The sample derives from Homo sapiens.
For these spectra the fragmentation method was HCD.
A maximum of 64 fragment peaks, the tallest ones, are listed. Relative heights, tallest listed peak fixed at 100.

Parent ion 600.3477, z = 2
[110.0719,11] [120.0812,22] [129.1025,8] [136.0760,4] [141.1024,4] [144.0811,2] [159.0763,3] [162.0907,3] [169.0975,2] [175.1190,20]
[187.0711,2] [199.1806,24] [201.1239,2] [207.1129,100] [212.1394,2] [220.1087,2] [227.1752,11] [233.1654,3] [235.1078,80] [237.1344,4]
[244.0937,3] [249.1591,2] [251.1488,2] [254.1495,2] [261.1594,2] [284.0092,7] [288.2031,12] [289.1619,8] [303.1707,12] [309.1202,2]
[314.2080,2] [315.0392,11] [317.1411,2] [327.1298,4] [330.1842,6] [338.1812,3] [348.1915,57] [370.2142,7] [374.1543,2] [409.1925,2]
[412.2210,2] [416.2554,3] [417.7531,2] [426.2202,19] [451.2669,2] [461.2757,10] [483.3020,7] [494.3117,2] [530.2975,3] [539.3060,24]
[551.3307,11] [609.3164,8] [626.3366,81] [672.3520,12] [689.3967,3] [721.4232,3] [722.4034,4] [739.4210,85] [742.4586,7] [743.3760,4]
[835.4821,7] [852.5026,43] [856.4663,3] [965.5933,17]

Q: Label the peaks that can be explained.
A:
ion	m/z
y1	175.1190
y2	289.1619
y3	426.2202
y4	539.3060
y5	626.3366
y6	739.4210
y6++	370.2142
y7	852.5026
y8	965.5933
y8++	483.3020
b2	235.1078
b3	348.1915
b4	461.2757
y3-NH3	409.1925
y5-NH3	609.3164
y7-NH3	835.4821
y7-H2O++	417.7531
b3-H2O	330.1842
a2	207.1129
int(LL-CO)	199.1806
int(LS)	201.1239
int(LL)	227.1752
int(FL-CO)	233.1654
int(LH)	251.1488
int(FL)	261.1594
int(LLS)	314.2080
int(SLH)	338.1812
int(LSLH)	451.2669
Imm-H	110.0719
Imm-F	120.0812

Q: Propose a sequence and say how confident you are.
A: SFLLLSLHNR
Certainty: 0.99

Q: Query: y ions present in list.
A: y1, y2, y3, y4, y5, y6, y7 and y8.

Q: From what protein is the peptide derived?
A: C-type lectin domain family 18 member A (CLEC18A, A5D8T8), residues 48 to 57 (not unique: other genes encoding it, 2).

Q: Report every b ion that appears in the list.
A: b2, b3 and b4.

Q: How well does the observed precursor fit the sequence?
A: Against the calculated m/z of 600.3484, the error is -1.2 ppm.